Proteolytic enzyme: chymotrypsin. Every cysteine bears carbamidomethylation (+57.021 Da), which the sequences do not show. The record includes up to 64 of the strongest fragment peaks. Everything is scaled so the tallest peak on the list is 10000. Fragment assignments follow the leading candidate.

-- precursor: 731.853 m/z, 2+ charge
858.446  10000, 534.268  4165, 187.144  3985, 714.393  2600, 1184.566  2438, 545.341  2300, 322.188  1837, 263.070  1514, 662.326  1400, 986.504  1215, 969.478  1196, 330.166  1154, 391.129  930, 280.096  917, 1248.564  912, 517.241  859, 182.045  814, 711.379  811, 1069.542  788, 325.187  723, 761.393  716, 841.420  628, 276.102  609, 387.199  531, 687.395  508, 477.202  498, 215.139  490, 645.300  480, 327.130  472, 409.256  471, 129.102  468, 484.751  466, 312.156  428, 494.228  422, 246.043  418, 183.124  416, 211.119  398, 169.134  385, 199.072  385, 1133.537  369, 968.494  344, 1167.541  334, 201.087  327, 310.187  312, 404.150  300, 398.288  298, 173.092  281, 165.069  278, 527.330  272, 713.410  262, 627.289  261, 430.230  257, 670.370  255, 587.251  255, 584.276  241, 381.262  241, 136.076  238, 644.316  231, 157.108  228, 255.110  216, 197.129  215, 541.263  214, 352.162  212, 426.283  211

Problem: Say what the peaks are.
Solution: 322.188 [y2], 534.268 [y4], 662.326 [y5], 761.393 [y6], 858.446 [y7], 986.504 [y8], 1133.537 [y9], 1248.564 [y10], 215.139 [b2], 330.166 [b3], 477.202 [b4], 517.241 [y4-17], 644.316 [y5-18], 645.300 [y5-17], 841.420 [y7-17], 968.494 [y8-18], 969.478 [y8-17], 484.751 [y8-18^2], 1069.542 [y9-64], 1184.566 [y10-64], 197.129 [b2-18], 312.156 [b3-18], 541.263 [b5-64], 587.251 [b5-18], 187.144 [a2], 263.070 [int DM[Oxidation]], 276.102 [int M[Oxidation]Q], 325.187 [int QPV], 391.129 [int DM[Oxidation]Q]

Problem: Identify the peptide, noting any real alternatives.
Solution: TIDM[Oxidation]QPVQPDRF 0.99

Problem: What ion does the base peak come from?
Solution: The ion observed at m/z 858.446 is y7. It represents the last 7 residues (PVQPDRF), charge 1+.

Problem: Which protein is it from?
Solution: SUMO-activating enzyme subunit aos-1 (aos-1, Q17820), residues 277 to 288.